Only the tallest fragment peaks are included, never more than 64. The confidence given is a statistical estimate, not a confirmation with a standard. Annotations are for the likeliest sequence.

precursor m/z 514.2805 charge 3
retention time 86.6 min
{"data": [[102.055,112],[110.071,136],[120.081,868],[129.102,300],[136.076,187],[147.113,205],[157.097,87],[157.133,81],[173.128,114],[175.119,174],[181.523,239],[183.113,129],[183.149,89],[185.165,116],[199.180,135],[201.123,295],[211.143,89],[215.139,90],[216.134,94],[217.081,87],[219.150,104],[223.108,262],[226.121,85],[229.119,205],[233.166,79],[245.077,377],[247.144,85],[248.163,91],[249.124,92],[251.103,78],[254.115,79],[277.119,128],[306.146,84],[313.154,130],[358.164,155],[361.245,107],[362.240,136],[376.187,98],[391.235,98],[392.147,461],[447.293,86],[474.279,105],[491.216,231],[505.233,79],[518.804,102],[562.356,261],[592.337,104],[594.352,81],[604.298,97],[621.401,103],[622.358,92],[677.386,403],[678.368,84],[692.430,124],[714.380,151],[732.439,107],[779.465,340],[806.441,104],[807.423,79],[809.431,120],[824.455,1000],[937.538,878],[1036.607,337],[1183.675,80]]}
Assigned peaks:
147.11: y1
362.24: y3
562.36: y5
677.39: y6
824.46: y7
937.54: y8
1036.61: y9
518.80: y9²⁺
1183.68: y10
592.34: y10²⁺
714.38: y12²⁺
229.12: b2
358.16: b3
505.23: b4
604.30: b5
129.10: y1-H2O
806.44: y7-H2O
807.42: y7-NH3
201.12: a2
216.13: SK internal
217.08: DE-CO internal
219.15: FV-CO internal
245.08: DE internal
247.14: FV internal
249.12: EF-CO internal
277.12: EF internal
376.19: EFV internal
392.15: DEF internal
491.22: DEFV internal
102.06: imm(E)
120.08: imm(F)
Best candidate: IDEFVIFDSLSKK [0.99]
Modifications: none | Precursor mass error: +0.8 ppm | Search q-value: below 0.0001 | Protein's organism: Toxoplasma gondii

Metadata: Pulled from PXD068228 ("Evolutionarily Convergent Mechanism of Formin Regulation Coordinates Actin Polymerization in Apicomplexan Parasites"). Organism(s): Toxoplasma gondii ME49. Sample details: strain: ME49; extract: in-gel tryptic digest. The sample was digested using trypsin. These spectra were measured on Orbitrap Eclipse.